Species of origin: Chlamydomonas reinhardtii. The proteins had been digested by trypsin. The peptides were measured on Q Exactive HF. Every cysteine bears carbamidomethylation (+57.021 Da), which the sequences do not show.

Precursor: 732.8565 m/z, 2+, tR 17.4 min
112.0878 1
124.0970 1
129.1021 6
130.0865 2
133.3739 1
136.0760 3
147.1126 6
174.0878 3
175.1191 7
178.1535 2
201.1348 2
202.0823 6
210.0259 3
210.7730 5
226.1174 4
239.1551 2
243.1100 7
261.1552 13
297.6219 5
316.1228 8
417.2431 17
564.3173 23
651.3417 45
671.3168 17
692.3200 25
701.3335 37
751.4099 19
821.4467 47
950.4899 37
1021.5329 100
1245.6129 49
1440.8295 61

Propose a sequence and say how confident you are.
NSNQAEAVSFGVNK
How sure: 99%

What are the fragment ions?
129.1021 is y1-H2O; 130.0865 is y1-NH3; 147.1126 is y1; 174.0878 is a2; 202.0823 is b2; 243.1100 is int. NQ; 261.1552 is y2; 316.1228 is b3; 417.2431 is y4; 564.3173 is y5; 651.3417 is y6; 821.4467 is y8; 950.4899 is y9; 1021.5329 is y10; 1245.6129 is y12-H2O

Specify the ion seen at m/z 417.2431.
The annotation at m/z 417.2431 is y4, which stands for the last 4 residues (GVNK), charge 1+.

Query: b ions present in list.
b2 and b3.